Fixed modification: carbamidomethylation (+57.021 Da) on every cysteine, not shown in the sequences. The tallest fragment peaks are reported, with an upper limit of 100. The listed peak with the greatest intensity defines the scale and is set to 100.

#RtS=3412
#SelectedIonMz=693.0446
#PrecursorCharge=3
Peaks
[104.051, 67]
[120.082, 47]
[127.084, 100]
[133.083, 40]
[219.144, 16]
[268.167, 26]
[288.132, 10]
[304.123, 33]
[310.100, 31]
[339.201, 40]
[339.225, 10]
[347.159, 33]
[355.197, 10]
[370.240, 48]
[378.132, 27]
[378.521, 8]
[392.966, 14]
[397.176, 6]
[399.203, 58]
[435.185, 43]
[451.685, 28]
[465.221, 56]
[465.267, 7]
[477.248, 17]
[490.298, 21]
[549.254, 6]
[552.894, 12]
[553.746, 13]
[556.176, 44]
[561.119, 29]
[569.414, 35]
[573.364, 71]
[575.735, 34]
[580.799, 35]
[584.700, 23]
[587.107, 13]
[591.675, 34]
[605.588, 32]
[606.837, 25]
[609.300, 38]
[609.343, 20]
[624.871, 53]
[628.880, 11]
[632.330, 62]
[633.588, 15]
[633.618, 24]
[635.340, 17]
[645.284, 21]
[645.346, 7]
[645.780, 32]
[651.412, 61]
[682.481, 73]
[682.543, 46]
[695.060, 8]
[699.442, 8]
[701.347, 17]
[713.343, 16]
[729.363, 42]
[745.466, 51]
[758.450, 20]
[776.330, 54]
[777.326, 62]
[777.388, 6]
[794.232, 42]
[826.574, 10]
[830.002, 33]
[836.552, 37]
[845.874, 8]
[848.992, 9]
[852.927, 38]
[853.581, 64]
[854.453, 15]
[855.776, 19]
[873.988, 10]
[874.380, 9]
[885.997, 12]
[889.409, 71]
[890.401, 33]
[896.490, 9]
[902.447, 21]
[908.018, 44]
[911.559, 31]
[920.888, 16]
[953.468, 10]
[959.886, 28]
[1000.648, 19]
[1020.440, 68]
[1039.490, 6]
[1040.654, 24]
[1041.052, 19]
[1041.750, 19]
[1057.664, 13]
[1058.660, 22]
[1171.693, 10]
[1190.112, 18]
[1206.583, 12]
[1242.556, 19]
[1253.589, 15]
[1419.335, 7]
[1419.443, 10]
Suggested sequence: FDDPGLMLMGFKPLVLLK[Carbamyl]
Match confidence: 60%
Other possibilities: FDDPGLMLMGFK[Carbamyl]PLVLLK 30%
The site of the modification is ambiguous.
From protein: X-ray repair cross-complementing protein 6 (XRCC6, P12956)
Fragment matches for the leading candidate:
- y7, 853.581
- y8, 1000.648
- y9, 1057.664
- y11²⁺, 651.412
- y16²⁺, 908.018
- b3, 378.132
- b6, 645.284
- b7, 776.330
- b8, 889.409
- b9, 1020.440
- y7-NH3, 836.552
- y9-NH3, 1040.654
- y10-NH3, 1171.693
- internal PGLM, 399.203
- Imm-M, 104.051
- Imm-F, 120.082

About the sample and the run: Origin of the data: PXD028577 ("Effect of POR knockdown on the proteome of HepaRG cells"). Biological source: Homo sapiens. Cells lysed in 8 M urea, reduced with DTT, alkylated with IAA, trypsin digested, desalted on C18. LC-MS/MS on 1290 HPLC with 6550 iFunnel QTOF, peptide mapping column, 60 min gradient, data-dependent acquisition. The sample: strain: HepaRG; material: differentiated HepaRG cells. Proteolysis was carried out with trypsin. The peptides were measured on 6550 iFunnel Q-TOF LC/MS.